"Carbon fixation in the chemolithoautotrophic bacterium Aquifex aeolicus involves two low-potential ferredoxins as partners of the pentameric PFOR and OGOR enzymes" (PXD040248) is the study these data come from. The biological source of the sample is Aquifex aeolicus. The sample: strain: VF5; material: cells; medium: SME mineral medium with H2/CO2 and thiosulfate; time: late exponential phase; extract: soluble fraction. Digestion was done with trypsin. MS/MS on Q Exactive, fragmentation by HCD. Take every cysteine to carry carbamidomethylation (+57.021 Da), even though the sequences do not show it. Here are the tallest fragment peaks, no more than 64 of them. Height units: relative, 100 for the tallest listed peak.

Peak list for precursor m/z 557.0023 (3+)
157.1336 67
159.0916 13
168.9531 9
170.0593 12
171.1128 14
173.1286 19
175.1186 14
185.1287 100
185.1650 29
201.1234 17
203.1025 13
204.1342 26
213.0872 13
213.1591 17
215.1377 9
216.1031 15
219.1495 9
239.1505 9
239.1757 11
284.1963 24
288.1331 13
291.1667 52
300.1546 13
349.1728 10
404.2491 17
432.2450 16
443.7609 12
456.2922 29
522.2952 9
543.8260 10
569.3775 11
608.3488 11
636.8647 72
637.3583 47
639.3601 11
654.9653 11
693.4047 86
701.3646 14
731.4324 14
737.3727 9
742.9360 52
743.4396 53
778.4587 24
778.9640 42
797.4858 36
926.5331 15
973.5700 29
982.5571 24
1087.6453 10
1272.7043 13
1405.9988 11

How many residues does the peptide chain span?
Residues: 16.

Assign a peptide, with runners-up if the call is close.
LAVLGEINKDIVISGK (confidence 0.99)

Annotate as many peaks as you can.
185.1287 [b2], 693.4047 [y13²⁺], 636.8647 [y12²⁺], 157.1336 [a2], 743.4396 [y14²⁺ M+1], 742.9360 [y14²⁺], 291.1667 [y3], 778.9640 [y15²⁺ M+1], 185.1650 [internal VL-CO], 973.5700 [y9], 204.1342 [y2], 778.4587 [y15²⁺], 284.1963 [b3], 173.1286 [internal IS-CO], 213.1591 [internal VL], 404.2491 [y4], 201.1234 [internal IS], 171.1128 [internal AV], 731.4324 [y7], 1272.7043 [y12], 300.1546 [internal LGE], 608.3488 [y11²⁺], 543.8260 [y10²⁺]